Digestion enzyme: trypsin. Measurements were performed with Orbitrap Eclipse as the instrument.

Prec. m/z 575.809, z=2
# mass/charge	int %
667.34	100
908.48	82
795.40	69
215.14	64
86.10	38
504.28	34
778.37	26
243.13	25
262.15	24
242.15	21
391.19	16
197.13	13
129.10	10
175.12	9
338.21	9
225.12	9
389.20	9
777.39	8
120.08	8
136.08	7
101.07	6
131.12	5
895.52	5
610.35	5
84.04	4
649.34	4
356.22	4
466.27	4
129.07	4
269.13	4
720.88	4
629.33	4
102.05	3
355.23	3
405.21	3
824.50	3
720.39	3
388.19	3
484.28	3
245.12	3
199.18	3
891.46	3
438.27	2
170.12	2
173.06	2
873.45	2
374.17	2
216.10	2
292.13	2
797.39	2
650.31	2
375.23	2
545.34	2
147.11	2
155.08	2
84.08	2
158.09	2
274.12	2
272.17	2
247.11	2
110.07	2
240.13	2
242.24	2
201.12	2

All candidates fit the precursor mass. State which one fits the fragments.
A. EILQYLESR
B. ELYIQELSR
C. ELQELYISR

The answer is EILQYLESR, option A. Matched b and y fragment ions: 10 for A, 6 for B and 5 for C.

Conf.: 0.99
Assigned peaks: immonium E-H2O (84.04); immonium L/I (86.10); immonium Q (101.07); a1+ (102.05); immonium Y (136.08); y1-NH3+ (158.09); y1+ (175.12); a2+ (215.14); b2-H2O+ (225.12); internal LQ (242.15); b2+ (243.13); y2-NH3+ (245.12); y2+ (262.15); internal QY (292.13); b3-H2O+ (338.21); internal ILQ (355.23); b3+ (356.22); y3-NH3+ (374.17); y6-H2O++ (389.20); y3+ (391.19); internal LQY (405.21); b4-H2O+ (466.27); b4+ (484.28); y4+ (504.28); b5-H2O+ (629.33); y5-H2O+ (649.34); y5-NH3+ (650.31); y5+ (667.34); y6-H2O+ (777.39); y6-NH3+ (778.37); y6+ (795.40); y7-NH3+ (891.46); y7+ (908.48)